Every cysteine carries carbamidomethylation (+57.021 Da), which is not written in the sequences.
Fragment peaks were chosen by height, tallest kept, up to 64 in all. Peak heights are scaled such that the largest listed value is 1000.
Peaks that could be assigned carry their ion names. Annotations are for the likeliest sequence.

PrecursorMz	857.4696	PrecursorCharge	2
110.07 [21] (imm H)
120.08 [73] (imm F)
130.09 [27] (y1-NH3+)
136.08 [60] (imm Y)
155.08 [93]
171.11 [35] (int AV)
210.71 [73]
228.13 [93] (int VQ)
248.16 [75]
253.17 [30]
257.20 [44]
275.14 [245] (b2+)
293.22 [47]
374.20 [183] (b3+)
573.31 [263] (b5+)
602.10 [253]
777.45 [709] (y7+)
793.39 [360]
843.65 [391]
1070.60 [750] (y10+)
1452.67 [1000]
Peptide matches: {"[+27.9949]-FVVQAAVGHPLTVYGK": "about even, 40%", "another sequence or form": "about even, 60%"}
Precursor neutral mass: 1712.925 Da

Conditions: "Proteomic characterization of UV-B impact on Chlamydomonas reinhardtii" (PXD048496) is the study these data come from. The biological source of the sample is Chlamydomonas reinhardtii. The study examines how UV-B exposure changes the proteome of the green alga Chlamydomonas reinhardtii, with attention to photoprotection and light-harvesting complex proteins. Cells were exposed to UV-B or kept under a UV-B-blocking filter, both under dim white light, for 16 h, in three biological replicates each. The sample: material: cells, membrane-enriched pellet; treatment: UV-B; time: 16 h; medium: High Salt Medium. Enzyme used for proteolysis: trypsin. Instrument of acquisition: Q Exactive HF.